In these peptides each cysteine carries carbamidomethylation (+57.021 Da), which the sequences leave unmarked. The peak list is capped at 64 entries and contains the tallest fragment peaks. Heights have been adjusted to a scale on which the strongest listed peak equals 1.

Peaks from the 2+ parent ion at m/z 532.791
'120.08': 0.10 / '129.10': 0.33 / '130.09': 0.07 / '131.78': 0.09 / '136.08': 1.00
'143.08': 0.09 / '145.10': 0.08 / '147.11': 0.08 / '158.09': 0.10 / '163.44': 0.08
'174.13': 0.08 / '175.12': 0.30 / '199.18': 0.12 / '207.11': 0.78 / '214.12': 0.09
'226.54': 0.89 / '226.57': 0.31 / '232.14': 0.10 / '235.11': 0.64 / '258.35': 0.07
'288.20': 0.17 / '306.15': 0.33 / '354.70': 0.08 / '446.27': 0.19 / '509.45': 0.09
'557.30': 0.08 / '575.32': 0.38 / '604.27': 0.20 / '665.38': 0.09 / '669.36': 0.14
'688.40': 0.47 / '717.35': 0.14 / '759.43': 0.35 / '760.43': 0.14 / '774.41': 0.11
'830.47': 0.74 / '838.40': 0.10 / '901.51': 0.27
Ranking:
1. YAAAIETAVR (99%)
Molecular formula: C47H77N13O15; Intensity explained: 61%; Observed mass: 1063.567 Da
Peak assignments: 136.08 imm Y, 143.08 internal AA, 158.09 y1-NH3, 175.12 y1, 207.11 a2, 214.12 internal AAA, 235.11 b2, 306.15 b3, 446.27 y4, 557.30 y5-H2O, 575.32 y5, 688.40 y6, 759.43 y7, 830.47 y8, 901.51 y9

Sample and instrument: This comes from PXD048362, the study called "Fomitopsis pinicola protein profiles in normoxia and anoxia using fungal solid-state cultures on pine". Derived from Fomitopsis pinicola. Protein cleavage by trypsin. The spectra were recorded on Orbitrap Exploris 480.